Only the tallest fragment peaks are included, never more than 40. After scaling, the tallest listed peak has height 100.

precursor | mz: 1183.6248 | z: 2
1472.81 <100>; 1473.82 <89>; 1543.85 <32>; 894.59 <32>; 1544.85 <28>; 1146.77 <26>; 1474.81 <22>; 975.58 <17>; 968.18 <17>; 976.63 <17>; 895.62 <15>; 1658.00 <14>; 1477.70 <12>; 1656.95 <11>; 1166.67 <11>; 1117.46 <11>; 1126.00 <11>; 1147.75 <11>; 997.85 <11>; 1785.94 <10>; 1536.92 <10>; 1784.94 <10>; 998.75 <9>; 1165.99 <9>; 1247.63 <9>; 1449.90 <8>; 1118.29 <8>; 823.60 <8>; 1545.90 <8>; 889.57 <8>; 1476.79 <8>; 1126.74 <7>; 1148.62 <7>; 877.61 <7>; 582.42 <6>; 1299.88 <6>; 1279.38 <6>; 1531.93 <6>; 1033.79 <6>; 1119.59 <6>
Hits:
* KASPVVQLAPQTPEQQAAFAER [0.90]
Molecular formula: C104H168N30O33; Mass error: -1.7 ppm; Bond coverage: 6 of 21; From protein: HotDog ACOT-type domain-containing protein (CHLRE_01g037350v5, A0A2K3E750); Protein positions: 293-314
Fragment assignments:
1472.81 <100> y13; 1473.82 <89> y13 isotope; 1543.85 <32> y14; 894.59 <32> b9; 1544.85 <28> y14 isotope; 1146.77 <26> y10; 1474.81 <22> ?; 975.58 <17> ?; 968.18 <17> ?; 976.63 <17> ?; 895.62 <15> b9 isotope; 1658.00 <14> y15 isotope; 1477.70 <12> ?; 1656.95 <11> y15; 1166.67 <11> ?; 1117.46 <11> ?; 1126.00 <11> ?; 1147.75 <11> y10 isotope; 997.85 <11> ?; 1785.94 <10> y16 isotope; 1536.92 <10> ?; 1784.94 <10> y16; 998.75 <9> ?; 1165.99 <9> ?; 1247.63 <9> y11; 1449.90 <8> ?; 1118.29 <8> ?; 823.60 <8> b8; 1545.90 <8> ?; 889.57 <8> ?; 1476.79 <8> ?; 1126.74 <7> ?; 1148.62 <7> ?; 877.61 <7> b9-NH3; 582.42 <6> b6; 1299.88 <6> b13-H2O; 1279.38 <6> ?; 1531.93 <6> ?; 1033.79 <6> ?; 1119.59 <6> ?

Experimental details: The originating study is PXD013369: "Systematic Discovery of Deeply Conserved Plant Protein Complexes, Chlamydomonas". The sample comes from Chlamydomonas reinhardtii. The sample: run type: fraction series; strain: UTEX 2337 (cell wall-less); material: whole cells; extract: nuclear extract (CelLytic PN kit); method: size exclusion fractionation (BioSep-SEC-s4000), Orbitrap Fusion; fraction: 27. Proteolysis was carried out with trypsin. Expect fragment mass errors of up to 0.5 m/z.